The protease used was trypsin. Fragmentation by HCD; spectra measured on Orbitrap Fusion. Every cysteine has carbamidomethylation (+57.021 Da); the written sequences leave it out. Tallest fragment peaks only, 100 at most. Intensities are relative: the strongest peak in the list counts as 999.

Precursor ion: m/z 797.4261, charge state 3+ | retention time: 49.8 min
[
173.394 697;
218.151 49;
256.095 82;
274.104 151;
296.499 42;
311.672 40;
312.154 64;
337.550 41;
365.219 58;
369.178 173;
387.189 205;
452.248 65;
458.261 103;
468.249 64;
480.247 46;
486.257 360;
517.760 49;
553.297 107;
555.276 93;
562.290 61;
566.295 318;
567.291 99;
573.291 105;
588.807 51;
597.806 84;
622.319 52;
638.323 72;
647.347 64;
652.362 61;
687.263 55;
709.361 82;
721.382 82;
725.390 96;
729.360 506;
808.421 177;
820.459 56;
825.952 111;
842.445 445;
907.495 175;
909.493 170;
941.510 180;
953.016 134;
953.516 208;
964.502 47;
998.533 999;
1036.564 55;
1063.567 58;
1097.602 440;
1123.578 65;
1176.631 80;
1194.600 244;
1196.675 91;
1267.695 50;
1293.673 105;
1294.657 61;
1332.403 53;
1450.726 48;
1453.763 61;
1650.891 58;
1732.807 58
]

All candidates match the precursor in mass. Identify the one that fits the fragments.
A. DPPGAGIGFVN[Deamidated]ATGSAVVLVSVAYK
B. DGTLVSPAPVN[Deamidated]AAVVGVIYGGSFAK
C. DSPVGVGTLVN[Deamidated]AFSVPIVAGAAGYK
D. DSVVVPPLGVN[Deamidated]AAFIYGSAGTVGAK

(B)

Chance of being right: 95%
Fragment matches: 218.15 y2, 256.10 b3-H2O, 274.10 b3, 312.15 internal PVN[Deamidated], 365.22 y3, 369.18 b4-H2O, 387.19 b4, 452.25 y4, 458.26 a5, 468.25 b5-H2O, 480.25 internal PAPVN[Deamidated], 486.26 b5, 553.30 internal PVN[Deamidated]AAV, 555.28 b6-H2O, 566.30 y6, 573.29 b6, 729.36 y7, 842.45 y8, 909.49 y19++, 941.51 y9, 953.02 y20++, 953.52 y20++ 13C, 998.53 y10, 1097.60 y11, 1123.58 b12, 1194.60 b13, 1196.68 y12, 1267.70 y13, 1293.67 b14, 1453.76 y15